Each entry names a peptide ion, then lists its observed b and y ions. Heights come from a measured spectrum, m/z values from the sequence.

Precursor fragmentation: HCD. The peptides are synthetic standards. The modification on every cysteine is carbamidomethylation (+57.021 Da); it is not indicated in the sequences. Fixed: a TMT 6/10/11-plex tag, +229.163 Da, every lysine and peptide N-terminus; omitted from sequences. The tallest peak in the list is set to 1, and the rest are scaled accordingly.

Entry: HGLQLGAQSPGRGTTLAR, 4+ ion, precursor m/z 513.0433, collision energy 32
636.344 : 1.000 y13^2
692.886 : 0.510 y14^2
333.200 : 0.410 b4^2
537.335 : 0.310 b3
508.286 : 0.220 y10^2
572.315 : 0.220 y11^2
607.834 : 0.190 y12^2
665.393 : 0.190 b4
424.251 : 0.170 b2
175.119 : 0.120 y1
756.916 : 0.110 y15^2
367.229 : 0.100 b1
464.770 : 0.090 y9^2
269.171 : 0.060 b3^2
418.253 : 0.060 b6^2
389.742 : 0.040 b5^2
184.118 : 0.030 b1^2
212.629 : 0.020 b2^2
310.182 : 0.020 y9^3
561.317 : 0.020 b9^2
564.311 : 0.020 b15^3
618.357 : 0.020 y6

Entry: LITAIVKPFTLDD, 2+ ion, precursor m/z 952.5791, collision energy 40
343.254 : 1.000 b1
628.423 : 0.660 b4
741.507 : 0.480 b5
456.338 : 0.450 b2
557.386 : 0.390 b3
599.420 : 0.320 b7^2
840.576 : 0.270 b6
707.325 : 0.080 y6
1064.583 : 0.080 y7
721.481 : 0.070 b9^2
772.005 : 0.040 b10^2
1163.651 : 0.030 y8
249.072 : 0.020 y2
647.947 : 0.020 b8^2
886.060 : 0.020 b12^2
1276.735 : 0.020 y9
362.156 : 0.010 y3
828.547 : 0.010 b11^2
1347.772 : 0.010 y10
1448.820 : 0.010 y11

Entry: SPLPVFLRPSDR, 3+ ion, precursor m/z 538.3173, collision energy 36
175.119 : 1.000 y1
527.339 : 0.880 b3
719.916 : 0.880 b11^2
474.231 : 0.450 y4
648.875 : 0.450 y11^2
317.202 : 0.340 b1
723.460 : 0.330 b5
543.806 : 0.190 y9^2
570.361 : 0.130 b8^2
870.529 : 0.130 b6
372.212 : 0.040 y6^2
983.613 : 0.040 b7
1086.605 : 0.040 y9
237.619 : 0.030 y4^2
600.348 : 0.030 y10^2
662.403 : 0.030 b10^2
743.416 : 0.030 y6
290.146 : 0.020 y2
315.670 : 0.020 y5^2
414.255 : 0.020 b2
445.746 : 0.020 y7^2
624.392 : 0.020 b4
377.178 : 0.010 y3
890.484 : 0.010 y7

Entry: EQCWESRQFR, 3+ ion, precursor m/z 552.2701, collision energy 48
175.119 : 1.000 y1
487.271 : 0.680 b2
359.213 : 0.600 b1
647.302 : 0.320 b3
450.246 : 0.240 y3
347.193 : 0.230 y5^2
322.187 : 0.180 y2
603.282 : 0.060 b7^2
648.799 : 0.060 y9^2
833.381 : 0.040 b4
962.424 : 0.040 b5
584.769 : 0.030 y8^2

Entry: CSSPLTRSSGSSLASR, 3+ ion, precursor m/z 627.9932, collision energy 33
775.396 : 1.000 b13^2
854.430 : 0.990 b15^2
810.914 : 0.950 b14^2
175.119 : 0.940 y1
564.265 : 0.890 b3
718.854 : 0.820 b12^2
516.279 : 0.730 b7^2
851.422 : 0.660 y9
746.889 : 0.580 y15^2
774.402 : 0.550 b5
677.358 : 0.440 y7
764.390 : 0.410 y8
703.373 : 0.300 y14^2
390.201 : 0.290 b1
659.857 : 0.200 y13^2
675.338 : 0.200 b11^2
620.336 : 0.180 y6
603.311 : 0.170 b9^2
533.304 : 0.160 y5
333.188 : 0.140 y3
262.151 : 0.120 y2
559.795 : 0.120 b8^2
554.789 : 0.090 y11^2
875.449 : 0.090 b6
477.233 : 0.080 b2
504.265 : 0.070 y10^2
631.822 : 0.070 b10^2
446.272 : 0.060 y4
661.318 : 0.050 b4

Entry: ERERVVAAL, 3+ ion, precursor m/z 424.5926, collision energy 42
132.102 : 1.000 y1
400.732 : 0.762 b4^2
499.801 : 0.571 b6^2
450.267 : 0.365 b5^2
258.161 : 0.317 b2^2
203.139 : 0.222 y2
535.319 : 0.222 b7^2
359.213 : 0.175 b1
322.682 : 0.079 b3^2
644.357 : 0.079 b3
379.232 : 0.063 y7^2
515.314 : 0.063 b2
457.283 : 0.032 y8^2
757.457 : 0.016 y7
998.594 : 0.016 b6

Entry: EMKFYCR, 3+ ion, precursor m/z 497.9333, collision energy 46
424.259 : 1.000 b3^2
175.119 : 0.960 y1
359.213 : 0.810 b1
497.793 : 0.360 b4^2
490.253 : 0.290 b2
498.213 : 0.230 y3
645.281 : 0.200 y4
335.150 : 0.180 y2
567.294 : 0.130 y6^2
501.773 : 0.060 y5^2
579.325 : 0.050 b5^2

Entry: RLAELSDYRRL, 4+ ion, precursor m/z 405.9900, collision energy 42
304.187 : 1.000 y4^2
350.221 : 0.620 b4^2
507.793 : 0.170 b7^2
193.639 : 0.160 b1^2
288.203 : 0.130 y2
285.700 : 0.110 b3^2
405.217 : 0.100 y6^2
699.435 : 0.080 b4
406.763 : 0.070 b5^2
450.279 : 0.070 b6^2
386.271 : 0.050 b1
561.799 : 0.040 y9^2
222.656 : 0.030 y3^2
250.181 : 0.030 b2^2
461.759 : 0.030 y7^2
570.393 : 0.030 b3
132.102 : 0.020 y1
499.355 : 0.020 b2
526.280 : 0.020 y8^2
618.341 : 0.020 y10^2
361.701 : 0.010 y5^2
812.519 : 0.010 b5

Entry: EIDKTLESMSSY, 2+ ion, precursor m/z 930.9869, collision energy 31
796.934 : 1.000 b10^2
687.898 : 0.950 b8^2
644.382 : 0.930 b7^2
753.418 : 0.640 b9^2
587.324 : 0.580 b3
840.450 : 0.470 b11^2
1274.650 : 0.330 y9
579.860 : 0.280 b6^2
359.213 : 0.200 b1
1287.756 : 0.110 b7
472.297 : 0.090 b2
1389.677 : 0.090 y10
1502.761 : 0.090 y11
1158.714 : 0.080 b6
269.113 : 0.070 y2
182.081 : 0.060 y1
1045.629 : 0.060 b5
356.145 : 0.050 y3
944.582 : 0.050 b4
1374.788 : 0.050 b8
1505.829 : 0.030 b9

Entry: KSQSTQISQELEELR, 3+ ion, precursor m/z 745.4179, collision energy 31
559.832 : 1.000 b6^2
288.203 : 0.560 y2
616.374 : 0.500 b7^2
788.441 : 0.270 b10^2
495.803 : 0.260 b5^2
175.119 : 0.250 y1
401.763 : 0.210 b3^2
659.890 : 0.210 b8^2
1003.505 : 0.210 y8
445.279 : 0.180 b4^2
417.246 : 0.160 y3
659.372 : 0.150 y5
723.919 : 0.130 b9^2
974.025 : 0.120 b13^2
909.504 : 0.080 b12^2
294.218 : 0.070 b1^2
844.983 : 0.070 b11^2
337.734 : 0.060 b2^2
1116.589 : 0.060 y9
916.473 : 0.050 y7
587.428 : 0.030 b1
1030.567 : 0.030 b14^2
802.519 : 0.020 b3
1118.657 : 0.020 b6
889.551 : 0.010 b4
990.598 : 0.010 b5
1244.648 : 0.010 y10

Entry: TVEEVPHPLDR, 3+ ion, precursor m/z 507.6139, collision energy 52
559.329 : 1.000 b3
175.119 : 0.820 y1
331.218 : 0.720 b1
430.286 : 0.590 b2
688.371 : 0.580 b4
500.283 : 0.550 y4
290.146 : 0.110 y2
403.230 : 0.100 y3
637.342 : 0.040 y5
734.394 : 0.040 y6
787.440 : 0.040 b5
250.645 : 0.020 y4^2
319.174 : 0.010 y5^2

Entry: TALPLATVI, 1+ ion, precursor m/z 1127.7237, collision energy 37
402.255 : 1.000 b2
515.339 : 0.800 b3
331.218 : 0.270 b1
725.476 : 0.170 b5
796.513 : 0.110 b6
612.392 : 0.090 b4
897.561 : 0.040 b7
231.170 : 0.010 y2
613.392 : 0.010 y6

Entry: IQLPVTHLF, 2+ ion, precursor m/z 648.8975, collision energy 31
881.566 : 1.000 b6
509.816 : 0.710 b7^2
780.518 : 0.370 b5
566.358 : 0.310 b8^2
584.397 : 0.310 b3
416.229 : 0.130 y3
471.313 : 0.090 b2
1018.625 : 0.080 b7
517.277 : 0.060 y4
279.170 : 0.050 y2
343.254 : 0.040 b1
681.450 : 0.040 b4
713.398 : 0.040 y6
166.086 : 0.010 y1